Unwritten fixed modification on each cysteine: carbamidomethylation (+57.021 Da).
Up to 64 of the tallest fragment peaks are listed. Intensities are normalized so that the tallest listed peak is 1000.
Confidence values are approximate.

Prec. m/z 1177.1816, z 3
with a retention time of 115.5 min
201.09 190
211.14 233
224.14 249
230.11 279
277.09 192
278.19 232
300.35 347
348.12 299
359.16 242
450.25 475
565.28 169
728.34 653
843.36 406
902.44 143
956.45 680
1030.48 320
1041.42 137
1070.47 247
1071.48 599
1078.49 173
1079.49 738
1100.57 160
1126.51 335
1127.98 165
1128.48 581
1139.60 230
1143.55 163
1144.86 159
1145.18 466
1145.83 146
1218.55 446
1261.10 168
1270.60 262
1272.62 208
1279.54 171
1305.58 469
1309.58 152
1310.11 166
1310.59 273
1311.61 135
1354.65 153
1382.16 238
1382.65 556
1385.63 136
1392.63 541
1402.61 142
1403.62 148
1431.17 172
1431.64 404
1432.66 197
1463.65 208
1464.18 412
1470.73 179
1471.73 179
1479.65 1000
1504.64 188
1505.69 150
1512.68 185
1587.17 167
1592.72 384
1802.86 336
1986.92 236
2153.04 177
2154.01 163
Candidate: SAAEM[Oxidation]YGSVTEHPS[Phospho]PSPLLSSSFDLDYDFQR
Certainty: 0.50
Other contenders: SAAEM[Oxidation]YGSVTEHPSPS[Phospho]PLLSSSFDLDYDFQR - 0.45
Same sequence; the site is what is uncertain.
Protein match: Heterogeneous nuclear ribonucleoproteins C1/C2 (HNRNPC, P07910); Location: 100-130; Organism: Homo sapiens; Observed mass: 3528.523 Da
What each peak is for the first candidate:
201.09 190 [internal AE]
211.14 233 [internal PL]
224.14 249 [?]
230.11 279 [b3]
277.09 192 [internal EM[Oxidation]]
278.19 232 [?]
300.35 347 [?]
348.12 299 [internal AEM[Oxidation]]
359.16 242 [b4]
450.25 475 [y3]
565.28 169 [y4]
728.34 653 [y5]
843.36 406 [y6]
902.44 143 [?]
956.45 680 [y7]
1030.48 320 [?]
1041.42 137 [?]
1070.47 247 [?]
1071.48 599 [y8]
1078.49 173 [?]
1079.49 738 [?]
1100.57 160 [?]
1126.51 335 [?]
1127.98 165 [?]
1128.48 581 [?]
1139.60 230 [?]
1143.55 163 [?]
1144.86 159 [?]
1145.18 466 [?]
1145.83 146 [?]
1218.55 446 [y9]
1261.10 168 [?]
1270.60 262 [?]
1272.62 208 [?]
1279.54 171 [b12]
1305.58 469 [y10]
1309.58 152 [y22^2]
1310.11 166 [y23-H3PO4^2]
1310.59 273 [?]
1311.61 135 [?]
1354.65 153 [?]
1382.16 238 [y25-H3PO4^2]
1382.65 556 [?]
1385.63 136 [?]
1392.63 541 [y11]
1402.61 142 [y24^2]
1403.62 148 [?]
1431.17 172 [?]
1431.64 404 [?]
1432.66 197 [?]
1463.65 208 [?]
1464.18 412 [?]
1470.73 179 [?]
1471.73 179 [?]
1479.65 1000 [y12]
1504.64 188 [?]
1505.69 150 [?]
1512.68 185 [y26^2]
1587.17 167 [?]
1592.72 384 [y13]
1802.86 336 [y15]
1986.92 236 [y17]
2153.04 177 [y19-H3PO4]
2154.01 163 [?]

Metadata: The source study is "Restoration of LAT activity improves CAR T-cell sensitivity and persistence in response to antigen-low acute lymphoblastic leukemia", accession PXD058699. Source organism: Homo sapiens. The digesting enzyme was trypsin. Note that the data were acquired on Q Exactive HF-X with HCD fragmentation.